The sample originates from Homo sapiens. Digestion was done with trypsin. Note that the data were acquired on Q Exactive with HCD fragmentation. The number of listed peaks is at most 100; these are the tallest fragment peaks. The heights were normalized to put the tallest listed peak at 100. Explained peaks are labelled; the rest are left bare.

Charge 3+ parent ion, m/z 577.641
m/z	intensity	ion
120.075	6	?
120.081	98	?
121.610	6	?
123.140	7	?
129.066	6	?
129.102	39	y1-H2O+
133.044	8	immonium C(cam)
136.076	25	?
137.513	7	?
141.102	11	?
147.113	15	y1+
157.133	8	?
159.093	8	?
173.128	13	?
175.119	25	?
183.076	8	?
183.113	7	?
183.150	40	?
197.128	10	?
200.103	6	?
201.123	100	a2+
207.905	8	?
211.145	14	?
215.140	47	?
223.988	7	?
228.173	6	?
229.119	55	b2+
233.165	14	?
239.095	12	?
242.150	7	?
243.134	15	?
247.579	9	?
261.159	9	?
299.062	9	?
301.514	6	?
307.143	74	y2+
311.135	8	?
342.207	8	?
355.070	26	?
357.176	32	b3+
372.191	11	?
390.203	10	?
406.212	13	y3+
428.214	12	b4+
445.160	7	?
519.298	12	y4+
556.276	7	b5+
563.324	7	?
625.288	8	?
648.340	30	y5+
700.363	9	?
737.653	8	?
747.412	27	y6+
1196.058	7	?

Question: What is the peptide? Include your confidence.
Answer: {"DIQAQIDSIVELVC[+57.0215]K": "99%"}

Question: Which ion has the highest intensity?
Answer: Ion: a2+. m/z: 201.123. Corresponds to the first 2 residues (DI), charge 1+, minus CO.

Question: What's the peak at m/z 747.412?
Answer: Peak m/z 747.412 -> y6+: the last 6 residues (VELVCK), charge 1+.

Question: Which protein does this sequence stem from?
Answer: F-box only protein 21 (FBXO21, O94952), residues 216 to 230.

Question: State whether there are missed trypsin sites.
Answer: It has none.